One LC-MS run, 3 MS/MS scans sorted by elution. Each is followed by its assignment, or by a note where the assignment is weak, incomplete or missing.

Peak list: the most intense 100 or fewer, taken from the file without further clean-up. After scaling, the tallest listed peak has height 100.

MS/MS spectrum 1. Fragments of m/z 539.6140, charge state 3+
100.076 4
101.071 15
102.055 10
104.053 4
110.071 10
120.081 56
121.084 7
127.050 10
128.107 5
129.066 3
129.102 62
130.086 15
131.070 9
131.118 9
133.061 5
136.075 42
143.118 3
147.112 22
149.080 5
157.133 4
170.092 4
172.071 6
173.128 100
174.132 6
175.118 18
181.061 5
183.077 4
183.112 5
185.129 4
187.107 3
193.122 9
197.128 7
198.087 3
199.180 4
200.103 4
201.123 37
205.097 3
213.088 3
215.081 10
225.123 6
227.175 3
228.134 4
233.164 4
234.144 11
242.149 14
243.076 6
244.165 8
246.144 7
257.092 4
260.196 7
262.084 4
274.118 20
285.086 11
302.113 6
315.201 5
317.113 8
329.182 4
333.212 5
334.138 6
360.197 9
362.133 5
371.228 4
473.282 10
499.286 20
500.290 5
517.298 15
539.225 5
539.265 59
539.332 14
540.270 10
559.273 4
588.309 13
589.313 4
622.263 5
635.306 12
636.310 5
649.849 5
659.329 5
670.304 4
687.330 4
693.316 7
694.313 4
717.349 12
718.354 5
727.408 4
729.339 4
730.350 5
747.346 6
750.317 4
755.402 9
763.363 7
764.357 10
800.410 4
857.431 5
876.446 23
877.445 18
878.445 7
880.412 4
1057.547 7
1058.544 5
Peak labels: none made
Best hit: none found

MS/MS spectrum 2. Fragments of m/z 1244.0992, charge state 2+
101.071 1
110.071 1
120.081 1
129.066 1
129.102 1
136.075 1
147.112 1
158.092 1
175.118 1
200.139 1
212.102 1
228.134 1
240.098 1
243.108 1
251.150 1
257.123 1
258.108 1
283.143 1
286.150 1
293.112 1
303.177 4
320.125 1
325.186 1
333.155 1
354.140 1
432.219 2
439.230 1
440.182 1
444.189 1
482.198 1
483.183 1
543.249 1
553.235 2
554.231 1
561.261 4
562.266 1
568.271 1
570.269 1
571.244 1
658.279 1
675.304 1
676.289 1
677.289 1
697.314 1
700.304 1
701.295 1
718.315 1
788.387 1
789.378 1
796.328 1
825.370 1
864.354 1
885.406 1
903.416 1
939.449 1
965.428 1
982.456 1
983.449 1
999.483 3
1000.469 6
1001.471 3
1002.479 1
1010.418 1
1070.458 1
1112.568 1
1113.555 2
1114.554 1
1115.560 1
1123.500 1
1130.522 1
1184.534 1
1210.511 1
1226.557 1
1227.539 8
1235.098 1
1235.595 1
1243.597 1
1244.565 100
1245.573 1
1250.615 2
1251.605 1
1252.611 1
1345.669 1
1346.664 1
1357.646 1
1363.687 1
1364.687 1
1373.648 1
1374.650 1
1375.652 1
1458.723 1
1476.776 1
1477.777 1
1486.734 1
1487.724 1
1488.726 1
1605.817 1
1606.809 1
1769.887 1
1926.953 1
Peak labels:
y(1) +R 175.118
y(2) +Q 303.177
y(3) +E 432.219
y(4) +E 561.261
y(5) +N[Deamidated] 676.289
y(6) +L 789.378
y(7) +N 903.416
y(8) +P 1000.469
y(9) +L 1113.555
y(10) +H 1250.615
y(11) +L 1363.687
y(12) +I 1476.776
y(13) +E 1605.817
b(2) +EQ 258.108
b(5) +QNA 571.244
b(6) +F 718.315
b(8) +YE 1010.418
b(9) +I 1123.500
b(11) +LH 1373.648
b(12) +L 1486.734
y(1)-NH3 158.092
y(2)-NH3 286.150
y(4)-H2O 543.249
y(5)-H2O 658.279
y(7)-H2O 885.406
y(8)-H2O 982.456
y(11)-H2O 1345.669
y(11)-NH3 1346.664
b(2)-H2O 240.098
b(4)-H2O 482.198
b(4)-NH3 483.183
b(5)-H2O 553.235
b(6)-H2O 700.304
b(6)-NH3 701.295
b(7)-NH3 864.354
parent-NH3^2 1235.098
parent^2 1243.597
NL-CO internal 200.139
PN internal 212.102
NL internal 228.134
QN internal 243.108
LH internal 251.150
QQ internal 257.123
YE internal 293.112
LPN internal 325.186
NAF internal 333.155
FYE internal 440.182
Q immonium 101.071
H immonium 110.071
F immonium 120.081
Y immonium 136.075
y(4)+i 562.266
y(5)+i 677.289
y(8)+i 1001.471
y(8)+2i 1002.479
y(9)+i 1114.554
y(9)+2i 1115.560
parent-NH3^2+i 1235.595
y(11)+i 1364.687
b(11)+i 1374.650
b(11)+2i 1375.652
y(12)+i 1477.777
y(13)+i 1606.809
Best hit: EQQNAFYEILHLPNLN[Deamidated]EEQR via the M+1 peak
Confidence in the match: highly likely, 90%
Also possible: none

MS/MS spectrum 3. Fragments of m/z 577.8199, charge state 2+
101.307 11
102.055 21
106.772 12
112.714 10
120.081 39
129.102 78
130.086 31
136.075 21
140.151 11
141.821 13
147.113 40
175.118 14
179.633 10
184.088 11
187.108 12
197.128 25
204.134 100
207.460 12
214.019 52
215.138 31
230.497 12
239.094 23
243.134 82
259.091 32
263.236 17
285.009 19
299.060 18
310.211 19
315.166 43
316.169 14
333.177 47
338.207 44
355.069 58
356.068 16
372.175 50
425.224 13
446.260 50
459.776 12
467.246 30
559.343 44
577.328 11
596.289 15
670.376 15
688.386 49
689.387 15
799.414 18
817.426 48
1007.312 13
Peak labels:
y(1) +K 147.113
y(2) +G 204.134
y(3) +E 333.177
y(4) +L 446.260
y(5) +L 559.343
y(6) +E 688.386
y(7) +E[Dehydrated] 799.414
b(2) +EL 243.134
b(4) +LE[Dehydrated] 467.246
b(5) +E 596.289
y(1)-H2O 129.102
y(1)-NH3 130.086
y(2)-NH3 187.108
y(3)-H2O 315.166
y(6)-H2O 670.376
b(3)-H2O 338.207
a(1) 102.055
a(2) 215.138
y(3)-H2O+i 316.169
y(6)+i 689.387
Best hit: ELLE[Dehydrated]ELLEGK
Confidence in the match: about even, 50%
Also possible: E[Dehydrated]LLEELLEGK (less likely, 15%); ELLEE[Dehydrated]LLEGK (less likely, 10%)
The fragments leave the site open.

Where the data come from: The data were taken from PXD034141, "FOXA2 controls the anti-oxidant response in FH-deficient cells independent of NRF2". Organism(s): Mus musculus. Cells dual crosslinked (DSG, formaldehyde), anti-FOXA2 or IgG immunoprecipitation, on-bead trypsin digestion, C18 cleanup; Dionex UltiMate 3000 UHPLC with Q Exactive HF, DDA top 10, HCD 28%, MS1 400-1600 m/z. Recorded for this sample: strain: Fh1fl/fl cell line; material: cells; genotype: wild type (Fh1 floxed); time: 48 hours culture; extract: RIME immunoprecipitation, on-bead tryptic digest. The protease here was trypsin. The fragmentation method was HCD, and the measurements were made on Q Exactive HF.